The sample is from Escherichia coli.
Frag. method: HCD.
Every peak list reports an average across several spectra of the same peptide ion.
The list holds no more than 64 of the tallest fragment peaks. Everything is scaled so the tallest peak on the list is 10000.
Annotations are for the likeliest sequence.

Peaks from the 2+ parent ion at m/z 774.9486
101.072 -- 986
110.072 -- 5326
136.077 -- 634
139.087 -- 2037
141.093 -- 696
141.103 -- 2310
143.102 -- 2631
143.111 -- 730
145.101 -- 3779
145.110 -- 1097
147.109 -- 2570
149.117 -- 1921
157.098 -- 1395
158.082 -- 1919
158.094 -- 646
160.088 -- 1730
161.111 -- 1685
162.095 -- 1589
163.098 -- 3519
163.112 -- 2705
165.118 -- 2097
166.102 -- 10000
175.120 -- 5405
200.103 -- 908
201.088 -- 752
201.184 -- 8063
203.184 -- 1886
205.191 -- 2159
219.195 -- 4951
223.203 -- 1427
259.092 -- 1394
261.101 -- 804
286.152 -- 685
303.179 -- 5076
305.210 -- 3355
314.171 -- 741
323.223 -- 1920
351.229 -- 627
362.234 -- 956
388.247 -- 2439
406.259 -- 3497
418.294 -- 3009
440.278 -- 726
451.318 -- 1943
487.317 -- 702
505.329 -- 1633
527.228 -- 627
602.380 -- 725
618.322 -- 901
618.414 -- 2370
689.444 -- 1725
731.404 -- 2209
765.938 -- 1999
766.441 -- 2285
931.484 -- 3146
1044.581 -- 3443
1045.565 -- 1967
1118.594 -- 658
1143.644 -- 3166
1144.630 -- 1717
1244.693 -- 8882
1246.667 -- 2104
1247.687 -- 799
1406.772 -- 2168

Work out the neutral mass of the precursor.
1547.883 Da, which is the difference m/z − 1.00728 multiplied by 2.

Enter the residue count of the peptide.
Length: 11 residues.

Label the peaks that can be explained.
175.120 = y(1) +R, 303.179 = y(2) +Q, 618.322 = y(5) +SVE, 731.404 = y(6) +L, 931.484 = y(8) +AE, 1044.581 = y(9) +L, 1143.644 = y(10) +V, 406.259 = b(1) +(itraq8)-T, 505.329 = b(2) +V, 618.414 = b(3) +L, 689.444 = b(4) +A, 158.094 = y(1)-NH3, 286.152 = y(2)-NH3, 487.317 = b(2)-H2O, 765.938 = prec-H2O^2, 766.441 = prec-NH3^2, 314.171 = internal LAE, 101.072 = imm. Q, 305.210 = intact tag, 1144.630 = y(10) M+1

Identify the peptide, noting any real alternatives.
* (itraq8)-TVLAELSVEQR - almost certain, 99%

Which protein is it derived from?
Ribulokinase (araB, P08204), residues 67 to 77.

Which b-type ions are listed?
b1, b2, b3 and b4.